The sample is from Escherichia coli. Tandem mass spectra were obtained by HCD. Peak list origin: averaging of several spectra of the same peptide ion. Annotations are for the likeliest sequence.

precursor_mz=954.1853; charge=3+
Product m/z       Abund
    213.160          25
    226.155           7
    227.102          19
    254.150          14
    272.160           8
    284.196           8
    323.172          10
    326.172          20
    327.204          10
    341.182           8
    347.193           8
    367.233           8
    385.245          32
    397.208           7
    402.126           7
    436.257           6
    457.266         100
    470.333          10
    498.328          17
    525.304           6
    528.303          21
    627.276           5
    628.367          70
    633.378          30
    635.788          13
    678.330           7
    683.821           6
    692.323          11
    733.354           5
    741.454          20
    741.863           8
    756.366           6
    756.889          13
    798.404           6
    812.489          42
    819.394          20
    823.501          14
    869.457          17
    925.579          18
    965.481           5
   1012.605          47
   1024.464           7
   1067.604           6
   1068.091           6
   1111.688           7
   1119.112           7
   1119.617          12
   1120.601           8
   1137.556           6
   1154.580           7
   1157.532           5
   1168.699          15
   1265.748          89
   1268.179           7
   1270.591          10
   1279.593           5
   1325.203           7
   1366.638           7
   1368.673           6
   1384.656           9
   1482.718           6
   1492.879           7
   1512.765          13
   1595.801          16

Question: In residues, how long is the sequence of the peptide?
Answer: 28 residues in total.

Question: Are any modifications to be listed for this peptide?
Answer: Yes, it has carboxymethylation on K11.

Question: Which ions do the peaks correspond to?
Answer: 213.160 (b2), 254.150 (int. PGV), 272.160 (int. SIA), 327.204 (b3), 341.182 (int. PGVS), 347.193 (y3), 367.233 (int. LPGV), 385.245 (int. SIAL), 525.304 (int. PGVSIA), 628.367 (y6), 633.378 (y13^2), 733.354 (b14-17^2), 741.454 (y7), 741.863 (b14^2), 798.404 (b15^2), 812.489 (y8), 925.579 (y9), 1012.605 (y10), 1068.091 (y21^2), 1168.699 (y12), 1265.748 (y13), 1368.673 (b13), 1482.718 (b14), 1492.879 (y15), 1595.801 (b15)

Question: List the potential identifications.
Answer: VLNNGDLGENK(+58.01)GVNLPGVSIALPALAEK
Probability: 0.99

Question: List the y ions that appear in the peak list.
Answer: y3, y6, y7, y8, y9, y10, y12, y13, y15 and y21.

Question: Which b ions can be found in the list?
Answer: b2, b3, b13, b14 and b15.

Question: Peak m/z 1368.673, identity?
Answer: The peak at m/z 1368.673 belongs to b13, i.e. the first 13 residues (VLNNGDLGENKGV), charge 1+.